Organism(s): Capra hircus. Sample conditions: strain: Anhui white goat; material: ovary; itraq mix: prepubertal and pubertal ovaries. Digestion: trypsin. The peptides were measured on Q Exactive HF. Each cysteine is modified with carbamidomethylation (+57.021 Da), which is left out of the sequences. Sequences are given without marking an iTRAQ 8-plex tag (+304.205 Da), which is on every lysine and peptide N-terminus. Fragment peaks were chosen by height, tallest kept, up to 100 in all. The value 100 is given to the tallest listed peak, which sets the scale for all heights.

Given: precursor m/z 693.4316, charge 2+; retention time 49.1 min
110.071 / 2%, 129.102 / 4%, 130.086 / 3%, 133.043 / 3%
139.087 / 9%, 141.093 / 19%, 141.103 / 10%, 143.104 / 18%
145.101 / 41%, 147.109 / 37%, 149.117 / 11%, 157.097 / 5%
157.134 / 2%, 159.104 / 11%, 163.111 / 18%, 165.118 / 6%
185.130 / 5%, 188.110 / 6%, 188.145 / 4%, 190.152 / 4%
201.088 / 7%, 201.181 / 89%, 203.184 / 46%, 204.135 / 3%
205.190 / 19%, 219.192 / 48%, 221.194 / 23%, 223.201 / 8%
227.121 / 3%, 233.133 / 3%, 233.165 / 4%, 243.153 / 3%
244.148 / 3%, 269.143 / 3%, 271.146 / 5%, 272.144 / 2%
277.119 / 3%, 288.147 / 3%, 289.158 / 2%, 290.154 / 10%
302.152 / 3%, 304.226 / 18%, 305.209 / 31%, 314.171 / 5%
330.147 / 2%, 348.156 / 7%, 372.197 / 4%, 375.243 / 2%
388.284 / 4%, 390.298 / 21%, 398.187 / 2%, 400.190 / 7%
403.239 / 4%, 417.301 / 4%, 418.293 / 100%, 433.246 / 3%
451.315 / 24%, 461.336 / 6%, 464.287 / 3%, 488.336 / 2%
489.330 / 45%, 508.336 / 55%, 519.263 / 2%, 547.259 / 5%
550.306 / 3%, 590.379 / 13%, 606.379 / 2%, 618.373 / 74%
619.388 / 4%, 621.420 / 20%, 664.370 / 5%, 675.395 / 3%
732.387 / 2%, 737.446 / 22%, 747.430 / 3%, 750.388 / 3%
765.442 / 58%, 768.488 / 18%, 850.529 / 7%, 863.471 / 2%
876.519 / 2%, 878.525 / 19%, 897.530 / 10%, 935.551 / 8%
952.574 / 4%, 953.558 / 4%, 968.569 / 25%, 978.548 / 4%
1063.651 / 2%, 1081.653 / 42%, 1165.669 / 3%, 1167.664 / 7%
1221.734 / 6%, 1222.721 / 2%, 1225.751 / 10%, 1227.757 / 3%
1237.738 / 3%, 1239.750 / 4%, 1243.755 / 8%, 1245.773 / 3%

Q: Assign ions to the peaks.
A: y1 (451.315), y2 (508.336), y3 (621.420), y4 (768.488), y5 (897.530), y6 (968.569), b1 (418.293), b2 (489.330), b3 (618.373), b4 (765.442), b5 (878.525), b6 (935.551), b4-H2O (747.430), a1 (390.298), a2 (461.336), a3 (590.379), a4 (737.446), a5 (850.529), int(AEF) (348.156), tag ion (305.209)

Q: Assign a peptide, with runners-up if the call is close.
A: LAEFIGK
Confidence: almost certain
Close rivals: none found

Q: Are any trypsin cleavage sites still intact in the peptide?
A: No missed cleavages.

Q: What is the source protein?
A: Sulfotransferase (SULT1C4, A0A452EHK5), residues 214 to 220 (other genes whose proteins hold it: 2).

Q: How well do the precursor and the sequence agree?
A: From the calculated m/z, 693.4343, an error of -3.8 ppm follows.